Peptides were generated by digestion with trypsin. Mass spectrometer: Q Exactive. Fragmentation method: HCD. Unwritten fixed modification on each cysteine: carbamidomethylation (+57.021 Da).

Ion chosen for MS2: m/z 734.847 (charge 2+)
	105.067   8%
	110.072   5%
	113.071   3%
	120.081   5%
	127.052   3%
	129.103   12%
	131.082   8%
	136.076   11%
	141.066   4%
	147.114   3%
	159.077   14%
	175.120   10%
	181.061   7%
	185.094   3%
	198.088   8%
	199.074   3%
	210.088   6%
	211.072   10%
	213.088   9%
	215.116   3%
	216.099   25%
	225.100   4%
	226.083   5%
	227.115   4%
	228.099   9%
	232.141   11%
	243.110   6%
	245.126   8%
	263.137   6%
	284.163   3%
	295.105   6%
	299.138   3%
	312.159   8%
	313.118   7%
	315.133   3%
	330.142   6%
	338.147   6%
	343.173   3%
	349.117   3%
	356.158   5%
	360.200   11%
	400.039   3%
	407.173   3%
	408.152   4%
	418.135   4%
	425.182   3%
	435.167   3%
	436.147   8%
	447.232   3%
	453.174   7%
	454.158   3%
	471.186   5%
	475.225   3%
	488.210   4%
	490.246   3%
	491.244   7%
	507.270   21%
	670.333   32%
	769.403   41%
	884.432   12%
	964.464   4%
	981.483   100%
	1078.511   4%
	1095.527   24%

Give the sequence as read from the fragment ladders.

The 2+ precursor at m/z 734.847 corresponds to a neutral mass of 1467.679 Da.

y ladder from the C-terminus, baseline water + proton = 19.018:
y1 175.120: +156.102 = R
y2 232.141: +57.021 = G
y3 360.200: +128.059 = Q
y4 507.270: +147.070 = F
y5 670.333: +163.063 = Y
y6 769.403: +99.070 = V
y7 884.432: +115.029 = D
y8 981.483: +97.051 = P
y9 1095.527: +114.044 = N
From the final y ion to the full peptide (MH+): 373.16 = a gap (residues unknown)

b series (read from the N-terminus; start 1.007, a proton):
b2 159.077: +158.070 = possibly A + S, or G + T
b? 488.210: +329.133 = a gap (residues unknown)

Joining the ladders at b 159.077 and y 1095.527: 215.09 = possibly N + T, or Q + S

The steps fix {158.070}{215.09}NPDVYFQGR, where a mass stands for residues that they leave open.

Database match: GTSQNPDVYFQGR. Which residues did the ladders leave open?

158.070: GT, 158.069 by calculation
215.09: SQ, 215.091 by calculation
The whole peptide comes to 1467.674 Da, against 1467.679 measured.

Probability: 0.99
What each peak is: 120.081 -> imm(F); 131.082 -> a2; 136.076 -> imm(Y); 141.066 -> b2-18; 159.077 -> b2; 175.120 -> y1; 185.094 -> int. PD-28; 198.088 -> int. SQ-18; 213.088 -> int. PD; 215.116 -> y2-17; 216.099 -> int. SQ; 228.099 -> b3-18; 232.141 -> y2; 243.110 -> int. QN; 312.159 -> int. PDV; 330.142 -> int. SQN; 343.173 -> y3-17; 356.158 -> b4-18; 360.200 -> y3; 471.186 -> b5-17; 488.210 -> b5; 490.246 -> y4-17; 491.244 -> y8^2; 507.270 -> y4; 670.333 -> y5; 769.403 -> y6; 884.432 -> y7; 964.464 -> y8-17; 981.483 -> y8; 1095.527 -> y9